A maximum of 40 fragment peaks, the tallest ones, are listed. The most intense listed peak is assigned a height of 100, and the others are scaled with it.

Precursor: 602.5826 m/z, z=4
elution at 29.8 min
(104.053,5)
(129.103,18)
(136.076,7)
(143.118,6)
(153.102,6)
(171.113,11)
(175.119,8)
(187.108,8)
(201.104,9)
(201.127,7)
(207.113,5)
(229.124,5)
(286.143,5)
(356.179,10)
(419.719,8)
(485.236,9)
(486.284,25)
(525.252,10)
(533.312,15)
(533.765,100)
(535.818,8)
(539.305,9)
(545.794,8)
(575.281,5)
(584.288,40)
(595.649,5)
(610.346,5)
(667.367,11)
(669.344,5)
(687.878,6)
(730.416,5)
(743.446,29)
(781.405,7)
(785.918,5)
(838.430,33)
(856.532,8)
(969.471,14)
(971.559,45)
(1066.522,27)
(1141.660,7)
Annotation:
imm. M	104.053
imm. Y	136.076
internal GI-CO	143.118
internal GI	171.113
y_1	175.119
y_11^3	356.179
y_9^2	419.719
y_10^2	485.236
b_9^2	486.284
y_11-NH3^2	525.252
b_5	533.312
y_11^2	533.765
b_10^2	535.818
y_5	539.305
y_12-H2O^2	575.281
y_12^2	584.288
y_6	610.346
y_7	667.367
y_14^2	669.344
b_7	743.446
y_8	781.405
y_9	838.430
b_8	856.532
y_10	969.471
b_9	971.559
y_11	1066.522
b_11	1141.660
Candidates, best first:
1. AGIKYPLIDVAVTPMGNGAGHAVR (99%)
Modified residues: none
Elemental formula: C107H175N31O30S
Share of listed intensity explained: 83%
Protein: Tetrahydromethanopterin S-methyltransferase subunit H (mtrH, Q6LWY7)
Position in protein: 187-210
Protein's organism: Methanococcus maripaludis
Stretches of unproven order: A1-Y5, P6-L7, G20-V23

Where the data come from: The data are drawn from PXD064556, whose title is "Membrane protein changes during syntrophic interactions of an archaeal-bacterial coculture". The study covers Nitratidesulfovibrio vulgaris str. Hildenborough and Methanococcus maripaludis S2. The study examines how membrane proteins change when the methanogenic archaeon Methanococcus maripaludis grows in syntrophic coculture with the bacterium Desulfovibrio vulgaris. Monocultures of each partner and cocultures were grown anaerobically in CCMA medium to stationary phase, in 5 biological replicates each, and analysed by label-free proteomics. Sample conditions: treatment: monoculture; material: whole cells; medium: CCMA medium, anaerobic, 37 °C; time: stationary phase. Digested with trypsin. The instrument was Orbitrap Exploris 480, and the fragmentation method was HCD.